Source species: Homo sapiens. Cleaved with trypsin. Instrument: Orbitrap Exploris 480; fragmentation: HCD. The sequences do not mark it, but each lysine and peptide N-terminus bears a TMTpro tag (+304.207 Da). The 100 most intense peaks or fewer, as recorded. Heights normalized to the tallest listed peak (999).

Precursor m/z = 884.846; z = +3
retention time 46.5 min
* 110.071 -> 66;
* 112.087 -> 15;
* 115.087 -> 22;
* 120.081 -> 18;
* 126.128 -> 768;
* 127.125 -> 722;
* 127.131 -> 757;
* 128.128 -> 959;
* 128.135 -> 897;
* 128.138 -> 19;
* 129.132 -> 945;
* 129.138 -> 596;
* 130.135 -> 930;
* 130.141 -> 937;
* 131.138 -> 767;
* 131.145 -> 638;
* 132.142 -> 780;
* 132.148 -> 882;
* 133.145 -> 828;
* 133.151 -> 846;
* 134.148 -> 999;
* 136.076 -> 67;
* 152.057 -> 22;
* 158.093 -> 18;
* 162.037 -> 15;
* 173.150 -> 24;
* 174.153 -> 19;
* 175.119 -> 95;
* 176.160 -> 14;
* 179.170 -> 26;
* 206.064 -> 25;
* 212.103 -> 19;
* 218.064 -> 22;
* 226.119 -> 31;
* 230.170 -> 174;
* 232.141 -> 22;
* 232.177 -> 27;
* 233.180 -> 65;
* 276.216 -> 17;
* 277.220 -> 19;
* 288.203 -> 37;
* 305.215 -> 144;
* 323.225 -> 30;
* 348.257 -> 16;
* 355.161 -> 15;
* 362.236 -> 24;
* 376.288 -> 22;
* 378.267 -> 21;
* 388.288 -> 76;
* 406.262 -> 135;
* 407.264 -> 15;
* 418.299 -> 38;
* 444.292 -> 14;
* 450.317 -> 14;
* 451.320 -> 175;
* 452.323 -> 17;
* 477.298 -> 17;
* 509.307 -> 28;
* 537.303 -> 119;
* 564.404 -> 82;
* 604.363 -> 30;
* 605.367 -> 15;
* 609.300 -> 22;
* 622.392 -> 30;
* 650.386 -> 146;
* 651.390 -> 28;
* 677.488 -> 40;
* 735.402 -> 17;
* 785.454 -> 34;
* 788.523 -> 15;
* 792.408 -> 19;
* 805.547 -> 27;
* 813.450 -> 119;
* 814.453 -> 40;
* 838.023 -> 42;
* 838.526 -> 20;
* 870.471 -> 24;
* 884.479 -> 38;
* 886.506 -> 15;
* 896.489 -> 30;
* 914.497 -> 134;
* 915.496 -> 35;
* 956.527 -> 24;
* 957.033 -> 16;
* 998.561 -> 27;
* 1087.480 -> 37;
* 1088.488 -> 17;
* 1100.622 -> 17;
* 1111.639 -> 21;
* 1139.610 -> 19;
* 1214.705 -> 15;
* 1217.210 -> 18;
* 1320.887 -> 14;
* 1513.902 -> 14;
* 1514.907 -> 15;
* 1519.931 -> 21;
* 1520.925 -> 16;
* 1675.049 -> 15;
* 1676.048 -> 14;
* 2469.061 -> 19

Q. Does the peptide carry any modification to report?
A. Yes, the peptide bears oxidation on M9.

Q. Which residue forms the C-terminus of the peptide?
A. K, lysine.

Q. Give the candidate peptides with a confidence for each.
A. TMLYTPQEM(+15.99)KQIIK (prob. 0.99)

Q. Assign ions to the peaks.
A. 451.32 -> y1 | 564.40 -> y2 | 677.49 -> y3 | 805.55 -> y4 | 406.26 -> b1 | 537.30 -> b2 | 650.39 -> b3 | 813.45 -> b4 | 914.50 -> b5 | 1139.61 -> b7 | 788.52 -> y4-NH3 | 1320.89 -> y6-CH4SO | 1675.05 -> y9-CH4SO | 896.49 -> b5-H2O | 378.27 -> a1 | 509.31 -> a2 | 622.39 -> a3 | 785.45 -> a4 | 886.51 -> a5 | 355.16 -> PQE internal | 136.08 -> imm. Y | 305.22 -> tag ion | 126.13 -> reporter ion | 127.13 -> reporter ion | 127.13 -> reporter ion | 128.13 -> reporter ion | 128.14 -> reporter ion | 128.14 -> reporter ion | 129.13 -> reporter ion | 129.14 -> reporter ion | 130.14 -> reporter ion | 130.14 -> reporter ion | 131.14 -> reporter ion | 131.15 -> reporter ion | 132.14 -> reporter ion | 132.15 -> reporter ion | 133.15 -> reporter ion | 133.15 -> reporter ion | 134.15 -> reporter ion | 407.26 -> b1 isotope | 452.32 -> y1 isotope | 651.39 -> b3 isotope | 814.45 -> b4 isotope | 915.50 -> b5 isotope | 1676.05 -> y9-CH4SO isotope

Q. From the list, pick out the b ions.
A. b1, b2, b3, b4, b5 and b7.

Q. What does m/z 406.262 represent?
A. m/z 406.262 is assigned as b1, that is, the first residue (T), charge 1+.

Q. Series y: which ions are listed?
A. y1, y2, y3 and y4.